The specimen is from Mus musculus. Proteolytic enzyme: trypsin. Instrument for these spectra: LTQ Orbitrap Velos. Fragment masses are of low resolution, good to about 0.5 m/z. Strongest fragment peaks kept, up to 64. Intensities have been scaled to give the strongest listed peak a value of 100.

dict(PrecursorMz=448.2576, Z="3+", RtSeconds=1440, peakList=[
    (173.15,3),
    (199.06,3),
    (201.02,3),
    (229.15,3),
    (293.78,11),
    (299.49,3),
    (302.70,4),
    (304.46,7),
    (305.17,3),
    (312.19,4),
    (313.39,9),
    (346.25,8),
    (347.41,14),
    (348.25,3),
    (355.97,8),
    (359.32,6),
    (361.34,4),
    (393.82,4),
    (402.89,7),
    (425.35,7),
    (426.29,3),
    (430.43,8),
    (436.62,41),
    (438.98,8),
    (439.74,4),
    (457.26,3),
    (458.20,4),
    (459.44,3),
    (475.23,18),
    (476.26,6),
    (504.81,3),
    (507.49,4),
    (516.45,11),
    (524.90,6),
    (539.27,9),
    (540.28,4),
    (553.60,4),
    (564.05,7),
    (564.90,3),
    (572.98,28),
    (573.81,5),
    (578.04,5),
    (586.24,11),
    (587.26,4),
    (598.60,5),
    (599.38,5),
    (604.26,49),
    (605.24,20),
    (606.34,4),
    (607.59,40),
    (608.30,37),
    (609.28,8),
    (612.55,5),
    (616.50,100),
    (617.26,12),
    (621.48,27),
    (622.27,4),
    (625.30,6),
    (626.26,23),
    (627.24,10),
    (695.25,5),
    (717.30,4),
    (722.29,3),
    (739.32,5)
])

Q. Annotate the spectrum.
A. 347.41 = y3 +TVK, 604.26 = y5 +QE, 717.30 = y6 +L, 607.59 = y11++, 626.26 = b6, 739.32 = b7 +L, 586.24 = y5-H2O, 608.30 = b6-H2O, 605.24 = y5 13C, 609.28 = b6-H2O 13C, 627.24 = b6 13C

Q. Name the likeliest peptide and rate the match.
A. EQALAILQETVK - 0.99

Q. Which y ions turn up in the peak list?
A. y3, y5, y6 and y11.

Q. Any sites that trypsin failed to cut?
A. The peptide contains none.